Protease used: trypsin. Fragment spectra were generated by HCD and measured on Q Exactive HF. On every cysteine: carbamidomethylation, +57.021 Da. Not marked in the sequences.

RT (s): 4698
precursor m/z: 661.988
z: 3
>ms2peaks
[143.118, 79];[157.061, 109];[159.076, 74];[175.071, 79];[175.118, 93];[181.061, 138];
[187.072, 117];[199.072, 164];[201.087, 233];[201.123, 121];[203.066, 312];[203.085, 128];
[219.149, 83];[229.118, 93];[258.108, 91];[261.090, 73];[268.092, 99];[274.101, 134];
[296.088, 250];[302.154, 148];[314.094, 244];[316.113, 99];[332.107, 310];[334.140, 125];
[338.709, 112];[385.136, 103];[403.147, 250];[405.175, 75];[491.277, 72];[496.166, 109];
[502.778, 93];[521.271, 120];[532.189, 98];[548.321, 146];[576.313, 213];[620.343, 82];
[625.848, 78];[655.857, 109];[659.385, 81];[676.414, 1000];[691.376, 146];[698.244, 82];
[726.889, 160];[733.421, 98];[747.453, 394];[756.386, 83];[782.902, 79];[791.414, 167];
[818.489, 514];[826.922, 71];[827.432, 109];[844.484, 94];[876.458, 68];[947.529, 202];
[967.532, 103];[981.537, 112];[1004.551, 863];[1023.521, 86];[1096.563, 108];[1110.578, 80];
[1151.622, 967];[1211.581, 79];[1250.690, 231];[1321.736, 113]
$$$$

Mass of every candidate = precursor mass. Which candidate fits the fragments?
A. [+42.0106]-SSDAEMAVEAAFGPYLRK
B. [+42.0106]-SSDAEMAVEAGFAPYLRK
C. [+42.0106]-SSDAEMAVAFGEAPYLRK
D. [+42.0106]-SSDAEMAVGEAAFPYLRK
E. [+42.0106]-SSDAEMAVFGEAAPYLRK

Answer: E

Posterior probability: 99%
Marked peaks: 676.414 y5+, 338.709 y5++, 747.453 y6+ +A, 818.489 y7+ +A, 947.529 y8+ +E, 1004.551 y9+ +G, 502.778 y9++, 1151.622 y10+ +F, 576.313 y10++, 1250.690 y11+ +V, 625.848 y11++, 1321.736 y12+ +A, 726.889 y13++ +M, 791.414 y14++ +E, 826.922 y15++ +A, 332.107 b3+ +[+42.0106]-SSD, 403.147 b4+ +A, 532.189 b5+ +E, 659.385 y5-NH3+, 782.902 y14-NH3++, 199.072 b2-H2O+, 314.094 b3-H2O+, 385.136 b4-H2O+, 159.076 internal DA-CO, 175.071 internal SD-CO, 187.072 internal DA, 201.087 internal AE, 203.066 internal SD, 203.085 internal MA, 258.108 internal GEA, 261.090 internal EM, 302.154 internal MAV, 316.113 internal DAE, 334.140 internal FGE, 405.175 internal FGEA